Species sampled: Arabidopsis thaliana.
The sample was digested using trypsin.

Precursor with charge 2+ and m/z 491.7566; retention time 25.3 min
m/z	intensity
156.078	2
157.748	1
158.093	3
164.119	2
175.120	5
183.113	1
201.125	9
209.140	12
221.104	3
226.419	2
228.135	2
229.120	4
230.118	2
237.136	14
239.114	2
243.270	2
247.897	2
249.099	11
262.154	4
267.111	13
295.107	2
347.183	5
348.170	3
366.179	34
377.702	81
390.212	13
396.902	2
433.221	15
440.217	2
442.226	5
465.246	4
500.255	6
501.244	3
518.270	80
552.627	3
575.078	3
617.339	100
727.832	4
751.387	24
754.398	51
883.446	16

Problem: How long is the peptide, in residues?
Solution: Its length is 8 residues.

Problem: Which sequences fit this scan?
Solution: VEHVQQSR - almost certain

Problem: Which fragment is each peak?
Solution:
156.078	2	none
157.748	1	none
158.093	3	y1-NH3
164.119	2	none
175.120	5	y1
183.113	1	none
201.125	9	a2
209.140	12	internal HV-CO
221.104	3	none
226.419	2	none
228.135	2	internal VQ
229.120	4	b2
230.118	2	none
237.136	14	internal HV
239.114	2	internal EH-CO
243.270	2	none
247.897	2	none
249.099	11	internal EH-H2O
262.154	4	y2
267.111	13	internal EH
295.107	2	none
347.183	5	none
348.170	3	b3-H2O
366.179	34	b3
377.702	81	y6++
390.212	13	y3
396.902	2	none
433.221	15	y7-H2O++
440.217	2	none
442.226	5	y7++
465.246	4	b4
500.255	6	y4-H2O
501.244	3	y4-NH3
518.270	80	y4
552.627	3	none
575.078	3	none
617.339	100	y5
727.832	4	none
751.387	24	none
754.398	51	y6
883.446	16	y7